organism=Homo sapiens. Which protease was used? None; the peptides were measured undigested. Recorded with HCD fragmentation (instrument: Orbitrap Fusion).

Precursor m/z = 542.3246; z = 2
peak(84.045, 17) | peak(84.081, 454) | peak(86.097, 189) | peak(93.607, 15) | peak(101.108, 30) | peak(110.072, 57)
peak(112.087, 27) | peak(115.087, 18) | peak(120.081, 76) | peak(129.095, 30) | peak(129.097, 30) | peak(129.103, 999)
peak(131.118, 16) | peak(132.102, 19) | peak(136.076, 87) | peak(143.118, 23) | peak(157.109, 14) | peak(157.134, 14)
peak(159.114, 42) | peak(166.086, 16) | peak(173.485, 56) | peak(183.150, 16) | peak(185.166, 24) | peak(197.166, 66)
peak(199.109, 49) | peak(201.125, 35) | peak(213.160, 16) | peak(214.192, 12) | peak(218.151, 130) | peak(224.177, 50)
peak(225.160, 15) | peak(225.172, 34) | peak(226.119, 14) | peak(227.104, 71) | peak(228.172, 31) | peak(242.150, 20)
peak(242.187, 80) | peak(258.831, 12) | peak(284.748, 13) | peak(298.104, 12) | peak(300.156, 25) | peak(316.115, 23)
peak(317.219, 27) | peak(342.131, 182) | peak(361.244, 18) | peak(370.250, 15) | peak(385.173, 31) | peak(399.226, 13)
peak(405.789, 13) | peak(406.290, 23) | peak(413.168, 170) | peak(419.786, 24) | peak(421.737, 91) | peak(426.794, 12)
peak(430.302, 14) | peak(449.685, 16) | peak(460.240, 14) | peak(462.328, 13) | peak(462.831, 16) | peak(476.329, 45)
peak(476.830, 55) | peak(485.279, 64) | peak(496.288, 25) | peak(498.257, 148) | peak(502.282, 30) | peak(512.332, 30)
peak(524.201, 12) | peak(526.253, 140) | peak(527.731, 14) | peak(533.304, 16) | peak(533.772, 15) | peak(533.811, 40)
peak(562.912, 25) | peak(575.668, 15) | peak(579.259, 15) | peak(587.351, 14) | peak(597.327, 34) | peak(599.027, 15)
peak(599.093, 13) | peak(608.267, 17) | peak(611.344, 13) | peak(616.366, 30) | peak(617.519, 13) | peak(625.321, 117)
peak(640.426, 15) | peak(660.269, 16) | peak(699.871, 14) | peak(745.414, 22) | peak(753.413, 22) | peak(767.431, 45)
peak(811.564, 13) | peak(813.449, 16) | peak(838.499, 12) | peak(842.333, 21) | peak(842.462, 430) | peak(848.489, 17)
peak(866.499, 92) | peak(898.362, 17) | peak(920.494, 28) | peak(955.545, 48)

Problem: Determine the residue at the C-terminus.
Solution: It is alanine (A).

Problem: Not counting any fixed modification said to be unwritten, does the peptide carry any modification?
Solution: Nope.

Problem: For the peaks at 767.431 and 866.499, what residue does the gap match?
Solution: Taking the difference yields 99.068, in agreement with valine (V), residue mass 99.068.

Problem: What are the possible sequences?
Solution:
  KLPEDALVKA (prob. 99%)

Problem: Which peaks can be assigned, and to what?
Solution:
y2: 218.151
y3: 317.219
y4: 430.302
y6: 616.366
y7: 745.414
y8: 842.462
y8²⁺: 421.737
y9: 955.545
b2: 242.187
b7: 767.431
b8: 866.499
y2-NH3: 201.125
b2-H2O: 224.177
b2-NH3: 225.160
b8-H2O: 848.489
a1: 101.108
a2: 214.192
a8: 838.499
precursor-NH3²⁺: 533.811
int EDA-H2O: 298.104
int DAL: 300.156
int EDA: 316.115
int PED: 342.131
int DALV: 399.226
int PEDA: 413.168
int PEDAL: 526.253
int PEDALV: 625.321
imm. E-H2O: 84.045
imm. K-NH3: 84.081
imm. L/I: 86.097